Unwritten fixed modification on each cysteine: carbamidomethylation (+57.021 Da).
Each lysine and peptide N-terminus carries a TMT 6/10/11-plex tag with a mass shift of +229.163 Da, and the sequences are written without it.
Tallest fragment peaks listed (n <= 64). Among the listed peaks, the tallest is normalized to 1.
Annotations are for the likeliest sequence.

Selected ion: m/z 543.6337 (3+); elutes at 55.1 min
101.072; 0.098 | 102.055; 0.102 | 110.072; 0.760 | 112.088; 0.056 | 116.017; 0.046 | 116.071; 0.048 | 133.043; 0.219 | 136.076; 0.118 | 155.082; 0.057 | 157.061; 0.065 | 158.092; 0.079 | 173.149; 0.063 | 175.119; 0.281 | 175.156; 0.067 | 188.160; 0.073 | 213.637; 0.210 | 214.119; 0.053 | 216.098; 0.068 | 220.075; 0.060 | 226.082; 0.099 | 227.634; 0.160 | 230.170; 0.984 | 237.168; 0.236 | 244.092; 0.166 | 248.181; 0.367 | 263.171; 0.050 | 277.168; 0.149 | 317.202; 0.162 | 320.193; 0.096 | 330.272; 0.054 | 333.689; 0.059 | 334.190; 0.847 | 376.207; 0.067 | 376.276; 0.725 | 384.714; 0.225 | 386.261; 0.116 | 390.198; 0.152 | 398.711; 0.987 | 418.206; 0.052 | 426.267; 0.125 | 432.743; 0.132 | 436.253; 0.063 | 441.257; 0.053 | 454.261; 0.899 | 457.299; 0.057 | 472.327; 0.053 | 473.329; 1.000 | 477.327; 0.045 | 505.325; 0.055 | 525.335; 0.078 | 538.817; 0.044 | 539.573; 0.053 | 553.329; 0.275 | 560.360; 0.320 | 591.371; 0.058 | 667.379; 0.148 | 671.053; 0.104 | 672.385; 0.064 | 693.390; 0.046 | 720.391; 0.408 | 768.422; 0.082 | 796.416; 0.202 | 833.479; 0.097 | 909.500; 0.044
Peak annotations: 376.276 (y1 +K); 473.329 (y2 +P); 237.168 (y2²⁺); 560.360 (y3 +S); 720.391 (y4 +C); 833.479 (y5 +L); 317.202 (b1 +S); 454.261 (b2 +H); 227.634 (b2²⁺); 553.329 (b3 +V); 277.168 (b3²⁺); 667.379 (b4 +N); 334.190 (b4²⁺); 796.416 (b5 +E); 398.711 (b5²⁺); 909.500 (b6 +L); 436.253 (b2-H2O); 390.198 (b5-NH3²⁺); 426.267 (a2); 525.335 (a3); 768.422 (a5); 214.119 (internal-VN); 216.098 (internal-NE-CO); 226.082 (internal-NE-H2O); 244.092 (internal-NE); 102.055 (imm(E)); 110.072 (imm(H)); 133.043 (imm(C(cam))); 230.170 (whole tag)
Top hit: SHVNELCSPK, 99%
Mods: only the fixed ones
Calculated monoisotopic mass: 1627.8758 Da
Intensity explained: 75%
Backbone bonds with an ion: 9 of 9
Observed mass: 1627.879 Da
Specificity: one end was not made by the enzyme
Residues whose order the peaks leave open: none

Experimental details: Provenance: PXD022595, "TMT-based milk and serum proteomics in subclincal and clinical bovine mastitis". The sample was taken from Bos taurus. Recorded for this sample: material: serum. Proteins were digested with trypsin. Which instrument? Q Exactive.